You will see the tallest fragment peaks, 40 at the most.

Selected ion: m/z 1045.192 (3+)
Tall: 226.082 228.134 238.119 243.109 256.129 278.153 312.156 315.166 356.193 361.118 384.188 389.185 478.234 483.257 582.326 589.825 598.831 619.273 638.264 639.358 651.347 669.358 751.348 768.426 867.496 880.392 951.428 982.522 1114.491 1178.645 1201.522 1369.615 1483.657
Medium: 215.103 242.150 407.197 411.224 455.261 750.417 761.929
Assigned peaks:
215.103: int(VD)
228.134: int(NL)
238.119: int(PAS-H2O)
242.150: int(LQ)
243.109: int(QN)
256.129: int(PAS)
278.153: y2
315.166: int(TVN)
356.193: int(NLQ)
361.118: int(C(+57.02)AE)
384.188: int(PTAN)
389.185: y3-H2O
407.197: y3
455.261: a5
478.234: y4
483.257: b5
582.326: b6
619.273: int(PASYAE)
638.264: y5
651.347: b7-H2O
669.358: b7
750.417: b8-H2O
751.348: y6
768.426: b8
867.496: b9
880.392: y7
951.428: y8
982.522: b10
1114.491: y9
1178.645: b12-H2O
1201.522: y10
1369.615: y12
1483.657: y13
Likeliest peptide: VPTANVSVVDLTVNLQNPASYAEIC(+57.02)AEMK (confidence 99%)
PTMs: carbamidomethylation on C25
Monoisotopic mass: 3132.5471 Da
Intensity explained: 84%
Precursor neutral mass: 3132.554 Da
Stretches of unproven order: V1-N5, L11-Q16, P18-A19, M28-K29

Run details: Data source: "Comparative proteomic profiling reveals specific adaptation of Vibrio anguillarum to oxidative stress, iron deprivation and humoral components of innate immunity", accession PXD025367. Sampled organism(s): Vibrio anguillarum. Proteolytic enzyme: trypsin. The spectra come from Q Exactive, and fragmentation was by HCD.